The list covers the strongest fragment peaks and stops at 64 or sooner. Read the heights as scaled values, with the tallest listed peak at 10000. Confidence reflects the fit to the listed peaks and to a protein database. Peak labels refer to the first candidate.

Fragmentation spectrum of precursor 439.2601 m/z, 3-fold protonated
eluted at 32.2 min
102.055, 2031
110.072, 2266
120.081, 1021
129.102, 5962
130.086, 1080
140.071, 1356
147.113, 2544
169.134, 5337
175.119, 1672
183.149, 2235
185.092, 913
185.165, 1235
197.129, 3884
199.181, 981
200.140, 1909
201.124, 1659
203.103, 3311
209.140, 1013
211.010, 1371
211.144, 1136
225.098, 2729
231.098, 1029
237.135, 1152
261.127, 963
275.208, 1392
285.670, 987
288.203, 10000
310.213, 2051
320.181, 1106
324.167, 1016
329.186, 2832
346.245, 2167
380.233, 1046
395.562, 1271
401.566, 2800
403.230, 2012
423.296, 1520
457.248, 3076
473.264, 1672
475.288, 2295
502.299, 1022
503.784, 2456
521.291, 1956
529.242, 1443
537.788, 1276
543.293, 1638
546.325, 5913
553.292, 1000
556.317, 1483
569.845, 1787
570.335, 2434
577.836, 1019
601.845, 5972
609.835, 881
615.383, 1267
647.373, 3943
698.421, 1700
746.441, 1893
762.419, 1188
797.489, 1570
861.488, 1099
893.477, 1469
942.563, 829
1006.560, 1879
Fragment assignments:
ion	m/z
y11++	601.845
y1-H2O	129.102
y5	546.325
y6	647.373
int(PVLM(+15.99))	457.248
y11+++	401.566
y1	147.113
y9++	503.784
b5	570.335
y4	475.288
a2	183.149
y3	346.245
b3	310.213
immonium E	102.055
y7	746.441
y9	1006.560
y11-CH4SO++	569.845
b4	423.296
int(PVLM(+15.99)V)	556.317
y8	893.477
y2	275.208
b2	211.144
y1-NH3	130.086
y9-CH4SO	942.563
Leading candidate: IPVLM(+15.99)VTAEAKK
Confidence: 99%
Modifications: oxidation on M5 | Formula: C59H106N14O17S | Monoisotopic mass: 1314.7581 Da | Bond coverage: 11 of 11 | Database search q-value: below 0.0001 | Protein match: Chemotaxis protein CheY (cheY1, Q0K4M9) | Protein positions: 80-91 | Order taken from the database: none
Probable co-eluting peptide: TESHVM(+15.99)LVDLR (3+, m/z 439.23): y1 175.119, b2 231.098, y2 288.203, y3 403.230, y4 502.299, y5 615.383, y6 762.419, y7 861.488

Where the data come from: Sampled organism(s): Cupriavidus necator H16. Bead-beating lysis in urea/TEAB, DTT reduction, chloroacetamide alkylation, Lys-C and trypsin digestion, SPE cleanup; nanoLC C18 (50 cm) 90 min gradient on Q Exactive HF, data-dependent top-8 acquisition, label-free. Sample details: strain: H16 (DSM 428); genome: GCA_000009285.2; material: whole cells; setting: chemostat steady state; medium: minimal medium, ammonium limitation (fructose carbon source); dilution rate: 0.20 per hour. Digestion: trypsin. MS instrument: Q Exactive HF | fragmentation: HCD.